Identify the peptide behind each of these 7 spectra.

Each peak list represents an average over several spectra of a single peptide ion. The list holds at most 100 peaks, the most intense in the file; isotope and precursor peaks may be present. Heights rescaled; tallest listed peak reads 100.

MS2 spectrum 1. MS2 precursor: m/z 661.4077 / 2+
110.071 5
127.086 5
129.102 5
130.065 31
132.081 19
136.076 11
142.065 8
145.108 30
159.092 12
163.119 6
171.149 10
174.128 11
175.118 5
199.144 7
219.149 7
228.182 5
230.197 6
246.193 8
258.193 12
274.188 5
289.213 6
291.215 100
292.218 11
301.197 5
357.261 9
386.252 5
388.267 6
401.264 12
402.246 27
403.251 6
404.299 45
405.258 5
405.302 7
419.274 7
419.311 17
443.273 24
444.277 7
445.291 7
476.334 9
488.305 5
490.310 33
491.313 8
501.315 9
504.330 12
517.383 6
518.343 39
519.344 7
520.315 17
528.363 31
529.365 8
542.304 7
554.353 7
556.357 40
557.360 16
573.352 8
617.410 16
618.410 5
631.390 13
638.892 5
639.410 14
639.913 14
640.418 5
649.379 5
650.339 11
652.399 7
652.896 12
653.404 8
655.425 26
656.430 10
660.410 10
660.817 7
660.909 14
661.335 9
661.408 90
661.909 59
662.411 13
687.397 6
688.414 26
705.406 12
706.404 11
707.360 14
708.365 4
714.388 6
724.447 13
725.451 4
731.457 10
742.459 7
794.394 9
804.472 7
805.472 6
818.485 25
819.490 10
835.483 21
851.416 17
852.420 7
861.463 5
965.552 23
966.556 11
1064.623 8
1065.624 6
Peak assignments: y1 (291.215), y2 (404.299), y3 (518.343), y4 (617.410), y5 (731.457), y6 (818.485), y7 (965.552), y8 (1064.623), b1 (258.193), b2 (357.261), b3 (504.330), b5 (705.406), b6 (804.472), y1-NH3 (274.188), y3-NH3 (501.315), b4-H2O (573.352), b5-H2O (687.397), a1 (230.197), a3 (476.334), precursor-H2O++ (652.399), precursor-NH3++ (652.896), precursor++ (661.408), tag ion (145.108), y1 isotope (292.218), y2 isotope (405.302), y3 isotope (519.344), y4 isotope (618.410), precursor-NH3++ isotope (653.404), precursor++ isotope (661.909), precursor++ 2nd isotope (662.411), b5 isotope (706.404), b6 isotope (805.472), y6 isotope (819.490), y7 isotope (966.556), y8 isotope (1065.624)
Proposed peptide: [iTRAQ4plex]-LVFSNVNLK[iTRAQ4plex] (99%)

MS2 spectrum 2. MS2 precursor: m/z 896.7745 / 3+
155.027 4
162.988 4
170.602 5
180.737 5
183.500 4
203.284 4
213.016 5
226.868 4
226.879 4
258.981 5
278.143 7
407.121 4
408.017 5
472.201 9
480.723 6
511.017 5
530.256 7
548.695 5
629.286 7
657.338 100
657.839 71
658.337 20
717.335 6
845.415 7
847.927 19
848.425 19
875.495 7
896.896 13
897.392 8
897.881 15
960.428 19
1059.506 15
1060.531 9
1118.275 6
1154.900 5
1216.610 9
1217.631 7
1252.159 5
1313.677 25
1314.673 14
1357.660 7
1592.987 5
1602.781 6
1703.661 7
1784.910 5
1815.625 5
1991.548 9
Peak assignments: y7 (875.495), y10 (1216.610), y11 (1313.677), y11++ (657.338), b5 (717.335), b6 (845.415), b7 (960.428), b8 (1059.506), b11-H2O (1357.660), internal EQDV (472.201), y11++ isotope (657.839), y11++ 2nd isotope (658.337), y10 isotope (1217.631), y11 isotope (1314.673)
Proposed peptide: [iTRAQ4plex]-IESNEQDVQSTPPEDTPTVEGK[iTRAQ4plex] (90%)

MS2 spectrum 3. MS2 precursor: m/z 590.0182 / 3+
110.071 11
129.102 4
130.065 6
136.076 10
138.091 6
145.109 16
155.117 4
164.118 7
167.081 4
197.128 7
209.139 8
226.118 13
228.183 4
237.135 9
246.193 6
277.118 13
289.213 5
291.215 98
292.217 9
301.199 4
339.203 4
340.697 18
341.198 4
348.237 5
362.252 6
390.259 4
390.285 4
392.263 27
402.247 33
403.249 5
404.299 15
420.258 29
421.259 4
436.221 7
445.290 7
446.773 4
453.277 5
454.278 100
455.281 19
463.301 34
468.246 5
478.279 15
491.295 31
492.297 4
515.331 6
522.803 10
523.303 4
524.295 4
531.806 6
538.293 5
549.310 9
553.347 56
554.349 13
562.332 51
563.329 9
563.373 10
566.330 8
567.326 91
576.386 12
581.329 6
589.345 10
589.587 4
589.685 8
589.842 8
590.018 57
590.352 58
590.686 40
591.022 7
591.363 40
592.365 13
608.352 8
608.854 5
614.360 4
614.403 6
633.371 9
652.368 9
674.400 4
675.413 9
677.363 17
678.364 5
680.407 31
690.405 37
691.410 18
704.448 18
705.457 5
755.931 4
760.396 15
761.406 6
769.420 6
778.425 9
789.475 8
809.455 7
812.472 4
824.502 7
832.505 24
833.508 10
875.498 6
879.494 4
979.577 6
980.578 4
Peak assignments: y1 (291.215), y2 (454.278), y3 (553.347), y4 (690.405), y5 (789.475), y10++ (674.400), y11++ (755.931), b3 (478.279), b5 (704.448), b6 (832.505), b7 (979.577), b9++ (608.352), y7-NH3++ (524.295), precursor+++ (590.018), imm H (110.071), imm Y (136.076), tag ion (145.109), y1 isotope (292.217), y2 isotope (455.281), y3 isotope (554.349), precursor+++ isotope (590.352), precursor+++ 2nd isotope (590.686), precursor+++ 3rd isotope (591.022), b9++ isotope (608.854), y4 isotope (691.410), b5 isotope (705.457), b6 isotope (833.508), b7 isotope (980.578)
Proposed peptide: [iTRAQ4plex]-LYGILQFVHVYK[iTRAQ4plex] (99%)

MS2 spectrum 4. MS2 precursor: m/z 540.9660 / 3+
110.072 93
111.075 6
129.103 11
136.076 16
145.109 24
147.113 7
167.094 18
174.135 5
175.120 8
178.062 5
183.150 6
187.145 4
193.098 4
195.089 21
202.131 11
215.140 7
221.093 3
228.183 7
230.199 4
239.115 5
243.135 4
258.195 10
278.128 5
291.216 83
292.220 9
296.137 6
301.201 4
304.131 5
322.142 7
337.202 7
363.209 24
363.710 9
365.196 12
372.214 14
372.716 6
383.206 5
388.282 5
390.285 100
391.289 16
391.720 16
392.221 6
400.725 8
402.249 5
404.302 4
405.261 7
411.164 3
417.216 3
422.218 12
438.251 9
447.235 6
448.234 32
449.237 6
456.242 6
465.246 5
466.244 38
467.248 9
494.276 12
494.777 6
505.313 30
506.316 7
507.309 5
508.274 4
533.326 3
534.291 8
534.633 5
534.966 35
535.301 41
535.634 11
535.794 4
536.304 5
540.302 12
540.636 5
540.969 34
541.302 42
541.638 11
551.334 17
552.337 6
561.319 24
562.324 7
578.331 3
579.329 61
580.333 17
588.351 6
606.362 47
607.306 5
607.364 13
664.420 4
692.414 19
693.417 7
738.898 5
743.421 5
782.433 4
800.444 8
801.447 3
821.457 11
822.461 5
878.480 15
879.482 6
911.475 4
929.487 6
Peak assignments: y1 (291.216), y2 (390.285), y3 (505.313), y4 (606.362), y5 (743.421), y5++ (372.214), y6 (800.444), y6++ (400.725), y7 (929.487), y7++ (465.246), y9++ (578.331), b1 (202.131), b2 (365.196), b3 (466.244), b4 (579.329), b5 (692.414), b6 (821.457), b7 (878.480), b8++ (508.274), y4-H2O (588.351), y5-H2O++ (363.209), y6-H2O (782.433), y6-H2O++ (391.720), y7-H2O (911.475), y7-H2O++ (456.242), b3-H2O (448.234), b4-H2O (561.319), b10-H2O++ (607.306), a1 (174.135), a2 (337.202), a3 (438.251), a4 (551.334), a5 (664.420), precursor-H2O+++ (534.966), precursor+++ (540.969), internal GH-CO (167.094), internal TL-CO (187.145), internal GH (195.089), internal TL (215.140), internal HT (239.115), internal IE (243.135), internal GHT-H2O (278.128), internal GHT (296.137), internal GHTD (411.164), imm H (110.072), imm Y (136.076), tag ion (145.109), imm H isotope (111.075), y1 isotope (292.220), y5-H2O++ isotope (363.710), y5++ isotope (372.716), y2 isotope (391.289), y6-H2O++ isotope (392.221), b3-H2O isotope (449.237), b3 isotope (467.248), y3 isotope (506.316), precursor-H2O+++ isotope (535.301), precursor-H2O+++ 2nd isotope (535.634), precursor+++ isotope (541.302), precursor+++ 2nd isotope (541.638), a4 isotope (552.337), b4-H2O isotope (562.324), b4 isotope (580.333), y4 isotope (607.364), b5 isotope (693.417), y6 isotope (801.447), b6 isotope (822.461), b7 isotope (879.482)
Proposed peptide: [iTRAQ4plex]-GYTLIEGHTDVK[iTRAQ4plex] (99%)

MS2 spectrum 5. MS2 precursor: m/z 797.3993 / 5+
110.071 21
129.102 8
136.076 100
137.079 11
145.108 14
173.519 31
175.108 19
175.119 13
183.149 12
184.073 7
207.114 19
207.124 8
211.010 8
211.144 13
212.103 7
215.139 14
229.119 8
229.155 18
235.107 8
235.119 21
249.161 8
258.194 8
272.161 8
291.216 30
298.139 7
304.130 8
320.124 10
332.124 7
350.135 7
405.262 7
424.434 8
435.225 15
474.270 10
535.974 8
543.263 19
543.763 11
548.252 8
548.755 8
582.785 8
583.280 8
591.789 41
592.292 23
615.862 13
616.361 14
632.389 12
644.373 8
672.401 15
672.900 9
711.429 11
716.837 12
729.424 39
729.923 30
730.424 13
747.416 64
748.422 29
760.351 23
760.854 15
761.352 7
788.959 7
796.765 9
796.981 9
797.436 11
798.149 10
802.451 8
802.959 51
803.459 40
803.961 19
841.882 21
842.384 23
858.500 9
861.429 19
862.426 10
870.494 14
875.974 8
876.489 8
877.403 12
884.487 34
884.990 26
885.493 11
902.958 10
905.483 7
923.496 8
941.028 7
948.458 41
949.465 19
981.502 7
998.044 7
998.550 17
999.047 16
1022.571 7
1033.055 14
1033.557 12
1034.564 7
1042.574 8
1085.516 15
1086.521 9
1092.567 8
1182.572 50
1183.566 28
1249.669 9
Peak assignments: y1 (175.119), y4 (474.270), y6 (644.373), y8 (861.429), y9 (948.458), y10 (1085.516), y10++ (543.263), y11 (1182.572), y11++ (591.789), y13++ (716.837), y14++ (760.351), y15++ (841.882), y16++ (877.403), b1 (258.194), b2 (405.262), b4 (632.389), b5 (747.416), b8++ (615.862), b9++ (672.401), b10++ (729.424), b11++ (802.959), b12++ (884.487), b13++ (941.028), b14++ (998.550), y11-H2O++ (582.785), y11-NH3++ (583.280), b12-NH3++ (875.974), b15-H2O++ (1033.055), internal SF-CO (207.114), internal PH-CO (207.124), internal PN (212.103), internal LD (229.119), internal SF (235.107), internal PH (235.119), internal DSF-H2O (332.124), internal DSF (350.135), internal PNK[iTRAQ4plex]LN (711.429), internal PNK[iTRAQ4plex]LNF (858.500), imm H (110.071), imm Y (136.076), tag ion (145.108), imm Y isotope (137.079), y10++ isotope (543.763), y11++ isotope (592.292), b8++ isotope (616.361), b9++ isotope (672.900), b10++ isotope (729.923), b10++ 2nd isotope (730.424), b5 isotope (748.422), y14++ isotope (760.854), y14++ 2nd isotope (761.352), b11++ isotope (803.459), b11++ 2nd isotope (803.961), y15++ isotope (842.384), y8 isotope (862.426), b12-NH3++ isotope (876.489), b12++ isotope (884.990), b12++ 2nd isotope (885.493), y9 isotope (949.465), b14++ isotope (999.047), b15-H2O++ isotope (1033.557), y10 isotope (1086.521), y11 isotope (1183.566)
Proposed peptide: [iTRAQ4plex]-LFNLDPNK[iTRAQ4plex]LNFYIDSFAYSSYPHSGC[Carbamidomethyl]GIGLER (99%)

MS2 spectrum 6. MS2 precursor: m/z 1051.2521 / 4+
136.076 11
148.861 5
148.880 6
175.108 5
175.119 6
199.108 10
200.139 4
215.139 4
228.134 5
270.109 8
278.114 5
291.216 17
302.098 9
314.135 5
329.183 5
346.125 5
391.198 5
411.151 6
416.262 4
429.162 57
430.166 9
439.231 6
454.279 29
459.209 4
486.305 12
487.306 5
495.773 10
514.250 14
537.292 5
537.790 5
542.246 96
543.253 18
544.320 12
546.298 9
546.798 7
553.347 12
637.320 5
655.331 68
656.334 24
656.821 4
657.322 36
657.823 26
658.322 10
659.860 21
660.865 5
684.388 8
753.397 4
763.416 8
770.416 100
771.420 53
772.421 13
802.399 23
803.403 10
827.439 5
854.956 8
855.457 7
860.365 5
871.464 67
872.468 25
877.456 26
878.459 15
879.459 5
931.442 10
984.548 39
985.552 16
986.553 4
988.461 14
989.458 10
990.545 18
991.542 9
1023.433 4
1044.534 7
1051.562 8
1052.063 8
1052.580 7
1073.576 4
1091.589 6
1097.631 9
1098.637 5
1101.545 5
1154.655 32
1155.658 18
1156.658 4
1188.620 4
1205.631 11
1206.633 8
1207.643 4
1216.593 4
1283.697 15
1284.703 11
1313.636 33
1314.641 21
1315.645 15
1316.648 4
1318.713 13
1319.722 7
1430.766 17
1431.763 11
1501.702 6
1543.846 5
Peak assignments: y1 (291.216), y2 (454.279), y3 (553.347), y4 (684.388), y7 (1044.534), y9 (1216.593), y10 (1313.636), y10++ (657.322), y12 (1501.702), b3 (486.305), b5 (763.416), b6 (877.456), b7 (990.545), b8 (1091.589), b9 (1205.631), b10 (1318.713), b8-H2O (1073.576), internal PGD (270.109), internal NIT (329.183), internal TDE (346.125), internal NIY (391.198), internal ITDE (459.209), imm Y (136.076), b3 isotope (487.306), y10++ isotope (657.823), y10++ 2nd isotope (658.322), b6 isotope (878.459), b6 2nd isotope (879.459), b7 isotope (991.542), b9 isotope (1206.633), b9 2nd isotope (1207.643), y10 isotope (1314.641), y10 2nd isotope (1315.645), y10 3rd isotope (1316.648), b10 isotope (1319.722)
Proposed peptide: [iTRAQ4plex]-LLDYNNITNIYNITDEIGC[Carbamidomethyl]SMVGMPGDC[Carbamidomethyl]LSMVYK[iTRAQ4plex] (99%)

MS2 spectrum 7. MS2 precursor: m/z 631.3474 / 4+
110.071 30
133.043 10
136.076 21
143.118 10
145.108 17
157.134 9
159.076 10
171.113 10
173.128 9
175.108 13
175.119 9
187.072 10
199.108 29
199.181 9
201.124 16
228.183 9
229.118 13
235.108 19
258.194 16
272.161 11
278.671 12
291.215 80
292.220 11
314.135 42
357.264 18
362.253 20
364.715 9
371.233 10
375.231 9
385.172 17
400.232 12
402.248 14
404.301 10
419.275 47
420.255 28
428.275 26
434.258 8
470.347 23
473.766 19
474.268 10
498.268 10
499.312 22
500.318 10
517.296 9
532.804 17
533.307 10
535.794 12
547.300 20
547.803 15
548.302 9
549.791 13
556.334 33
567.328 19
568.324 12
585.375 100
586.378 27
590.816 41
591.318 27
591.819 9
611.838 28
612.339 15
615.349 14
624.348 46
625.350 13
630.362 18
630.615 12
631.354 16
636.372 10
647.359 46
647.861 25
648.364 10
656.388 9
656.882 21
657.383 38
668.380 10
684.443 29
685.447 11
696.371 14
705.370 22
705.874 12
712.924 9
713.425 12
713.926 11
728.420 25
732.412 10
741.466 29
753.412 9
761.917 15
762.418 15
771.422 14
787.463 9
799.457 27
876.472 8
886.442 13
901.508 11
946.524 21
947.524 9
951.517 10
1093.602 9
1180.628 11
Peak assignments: y1 (291.215), y2 (362.253), y3 (419.275), y4 (556.334), y4++ (278.671), y5 (657.383), y6 (728.420), y6++ (364.715), y7 (799.457), y7++ (400.232), y8 (946.524), y8++ (473.766), y9 (1093.602), y9++ (547.300), y10 (1180.628), y10++ (590.816), y11++ (647.359), y13++ (732.412), b1 (258.194), b2 (357.264), b3 (470.347), b4 (585.375), b5 (684.443), b6 (741.466), y3-NH3 (402.248), precursor++++ (631.354), internal GI-CO (143.118), internal GT (159.076), internal GI (171.113), internal LS-CO (173.128), internal LS (201.124), internal LD (229.118), internal SF (235.108), internal TGI (272.161), internal GILS (371.233), imm H (110.071), imm C(cam) (133.043), tag ion (145.108), y1 isotope (292.220), y8++ isotope (474.268), y9++ isotope (547.803), y9++ 2nd isotope (548.302), b4 isotope (586.378), y10++ isotope (591.318), y10++ 2nd isotope (591.819), y11++ isotope (647.861), y11++ 2nd isotope (648.364), b5 isotope (685.447), y8 isotope (947.524)
Proposed peptide: [iTRAQ4plex]-IVLDVGC[Carbamidomethyl]GTGILSFFAATHGAK[iTRAQ4plex] (99%)

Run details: The sample was sourced from Plasmodium falciparum. Fragment ions were generated by HCD.